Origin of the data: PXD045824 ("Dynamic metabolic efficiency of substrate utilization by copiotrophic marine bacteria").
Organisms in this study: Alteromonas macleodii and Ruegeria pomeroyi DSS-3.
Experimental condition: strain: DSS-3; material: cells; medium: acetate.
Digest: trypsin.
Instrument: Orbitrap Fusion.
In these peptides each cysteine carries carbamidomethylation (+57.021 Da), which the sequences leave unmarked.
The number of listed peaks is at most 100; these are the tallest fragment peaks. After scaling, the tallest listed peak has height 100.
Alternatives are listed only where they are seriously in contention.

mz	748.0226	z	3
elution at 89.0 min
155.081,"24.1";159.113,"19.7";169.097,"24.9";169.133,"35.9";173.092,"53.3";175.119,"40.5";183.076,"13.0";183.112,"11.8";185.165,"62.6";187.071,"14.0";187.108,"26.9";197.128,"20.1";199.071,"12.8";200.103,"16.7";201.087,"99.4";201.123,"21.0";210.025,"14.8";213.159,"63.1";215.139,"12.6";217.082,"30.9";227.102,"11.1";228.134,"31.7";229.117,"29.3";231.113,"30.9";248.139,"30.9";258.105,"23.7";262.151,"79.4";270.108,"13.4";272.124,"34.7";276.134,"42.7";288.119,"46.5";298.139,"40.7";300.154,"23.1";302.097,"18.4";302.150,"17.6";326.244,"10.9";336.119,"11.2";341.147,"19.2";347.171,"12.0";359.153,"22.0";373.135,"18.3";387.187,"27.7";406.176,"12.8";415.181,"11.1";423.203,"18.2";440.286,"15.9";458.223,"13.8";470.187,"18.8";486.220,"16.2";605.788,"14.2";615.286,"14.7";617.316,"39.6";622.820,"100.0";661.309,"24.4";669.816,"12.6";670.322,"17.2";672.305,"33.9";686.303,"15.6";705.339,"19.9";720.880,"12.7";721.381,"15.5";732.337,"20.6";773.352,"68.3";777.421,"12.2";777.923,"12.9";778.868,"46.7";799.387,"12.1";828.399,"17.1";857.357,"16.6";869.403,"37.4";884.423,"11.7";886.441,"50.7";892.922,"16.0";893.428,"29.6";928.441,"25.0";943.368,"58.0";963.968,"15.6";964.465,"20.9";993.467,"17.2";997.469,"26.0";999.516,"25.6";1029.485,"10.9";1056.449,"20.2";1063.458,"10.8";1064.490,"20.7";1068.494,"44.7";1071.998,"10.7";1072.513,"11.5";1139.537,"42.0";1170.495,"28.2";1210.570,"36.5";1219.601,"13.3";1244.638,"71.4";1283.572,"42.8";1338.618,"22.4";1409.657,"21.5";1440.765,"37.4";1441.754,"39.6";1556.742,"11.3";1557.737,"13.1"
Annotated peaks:
175.119  y1+ +R
617.316  y5+
732.337  y6+ +D
869.403  y7+ +H
997.469  y8+ +Q
1068.494  y9+ +A
1139.537  y10+ +A
1210.570  y11+ +A
605.788  y11++
1338.618  y12+ +Q
669.816  y12++
1409.657  y13+ +A
705.339  y13++
1556.742  y14+ +F
778.868  y14++
828.399  y15++ +V
892.922  y16++ +E
928.441  y17++ +A
963.968  y18++ +A
1071.998  y20++ +SE
187.108  b2+ +VS
387.187  b4+ +EA
458.223  b5+ +A
300.154  y5-H2O++
661.309  y12-NH3++
884.423  y16-NH3++
169.097  b2-H2O+
298.139  b3-H2O+
886.441  b9-H2O+
159.113  a2+
270.108  SEA-H2O internal
288.119  SEA internal
347.171  FAQ internal
359.153  SEAA internal
670.322  y12++ isotope
893.428  y16++ isotope
964.465  y18++ isotope
1557.737  y14+ isotope
Peptide matches:
* VSEAAEVFAQAAAQHDSHAFR - 99%
Molecular formula: C97H144N30O32 | Explained intensity: 36% | Cleavages seen: 17 of 20 | Protein's organism: Ruegeria pomeroyi | Observed mass: 2241.046 Da | Stretches of unproven order: S17-F20
Probably co-isolated: AEAGEDIIPVPGSEEEEVIKK (3+, m/z 747.05): b2+ 201.087, b3+ 272.124, b7+ 686.303, b8+ 799.387, y11+ 1244.638